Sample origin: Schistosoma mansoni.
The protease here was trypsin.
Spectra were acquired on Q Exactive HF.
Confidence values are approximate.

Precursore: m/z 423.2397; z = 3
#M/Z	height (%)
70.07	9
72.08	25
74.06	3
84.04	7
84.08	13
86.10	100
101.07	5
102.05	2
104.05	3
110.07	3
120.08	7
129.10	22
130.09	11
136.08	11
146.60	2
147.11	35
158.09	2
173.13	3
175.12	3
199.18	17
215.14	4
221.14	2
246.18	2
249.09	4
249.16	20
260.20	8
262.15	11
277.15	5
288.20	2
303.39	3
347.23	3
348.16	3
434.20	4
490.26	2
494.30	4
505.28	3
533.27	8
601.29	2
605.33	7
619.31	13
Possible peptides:
- GKTM[Oxidation]VLQFTVK, secure, 99%
Monoisotopic mass: 1266.7006 Da
Explained intensity: 69%
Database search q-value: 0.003
Order not shown by the fragments: G1-M4, L6-Q7
Marked peaks:
72.08 → immonium V
74.06 → y1²⁺
84.04 → immonium Q-NH3
84.08 → immonium K-NH3
86.10 → immonium L/I
101.07 → immonium Q
104.05 → immonium M
120.08 → immonium F
129.10 → y1-H2O
130.09 → y1-NH3
147.11 → y1
246.18 → y2
249.09 → int. TM[Oxidation]
347.23 → y3
348.16 → int. TM[Oxidation]V
434.20 → b4
494.30 → y4
505.28 → a5
533.27 → b5
605.33 → y5-NH3